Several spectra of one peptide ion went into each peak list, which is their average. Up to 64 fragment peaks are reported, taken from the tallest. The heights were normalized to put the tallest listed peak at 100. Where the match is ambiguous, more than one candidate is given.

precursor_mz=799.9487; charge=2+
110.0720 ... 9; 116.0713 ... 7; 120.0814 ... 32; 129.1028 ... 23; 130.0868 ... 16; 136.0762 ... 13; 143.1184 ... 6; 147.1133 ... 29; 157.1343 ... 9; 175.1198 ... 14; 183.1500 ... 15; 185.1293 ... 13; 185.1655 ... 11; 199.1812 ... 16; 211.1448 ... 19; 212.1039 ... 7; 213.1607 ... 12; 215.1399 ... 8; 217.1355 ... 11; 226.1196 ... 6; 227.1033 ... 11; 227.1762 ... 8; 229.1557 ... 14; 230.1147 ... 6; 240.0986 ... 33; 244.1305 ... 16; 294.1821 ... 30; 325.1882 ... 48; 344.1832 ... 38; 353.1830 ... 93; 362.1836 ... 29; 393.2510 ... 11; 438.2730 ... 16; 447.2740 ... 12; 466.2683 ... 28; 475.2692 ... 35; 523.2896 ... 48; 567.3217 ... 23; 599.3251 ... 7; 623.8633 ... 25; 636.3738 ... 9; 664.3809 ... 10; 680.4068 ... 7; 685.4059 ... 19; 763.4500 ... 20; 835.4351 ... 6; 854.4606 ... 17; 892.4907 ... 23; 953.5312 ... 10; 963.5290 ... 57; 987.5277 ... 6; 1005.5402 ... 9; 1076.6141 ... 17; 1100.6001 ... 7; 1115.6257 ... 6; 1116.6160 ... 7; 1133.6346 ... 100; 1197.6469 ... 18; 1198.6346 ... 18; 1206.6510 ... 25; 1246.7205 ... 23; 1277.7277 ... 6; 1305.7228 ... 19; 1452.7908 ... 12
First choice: Q(pyro)QIIGLAEVRDVFK
Confidence: 0.99
Elemental formula: C73H119N19O21; Explained intensity: 67%; Source protein: Translation initiation factor IF-2 (infB, P0A705); Residues: 792-805
Explained peaks:
m/z 1133.6346: y10
m/z 353.1830: b3
m/z 963.5290: y8
m/z 523.2896: b5
m/z 325.1882: a3
m/z 240.0986: b2
m/z 120.0814: Imm-F
m/z 294.1821: y2
m/z 147.1133: y1
m/z 466.2683: b4
m/z 623.8633: y11 2+
m/z 1206.6510: b11
m/z 892.4907: y7
m/z 1246.7205: y11
m/z 129.1028: y1-H2O
m/z 567.3217: y10 2+
m/z 763.4500: y6
m/z 1305.7228: b12
m/z 1076.6141: y9
m/z 130.0868: y1-NH3
m/z 199.1812: int(II-CO)
m/z 438.2730: a4
m/z 185.1293: int(LA)
m/z 1452.7908: b13
m/z 393.2510: y3
m/z 664.3809: y5
m/z 157.1343: int(LA-CO)
m/z 636.3738: b6
m/z 227.1762: int(II)
m/z 680.4068: y12 2+
m/z 1116.6160: y10-NH3
m/z 212.1039: a2
m/z 1115.6257: y10-H2O
m/z 1277.7277: a12

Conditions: The analysed material came from Escherichia coli. The peptide ions were fragmented by HCD.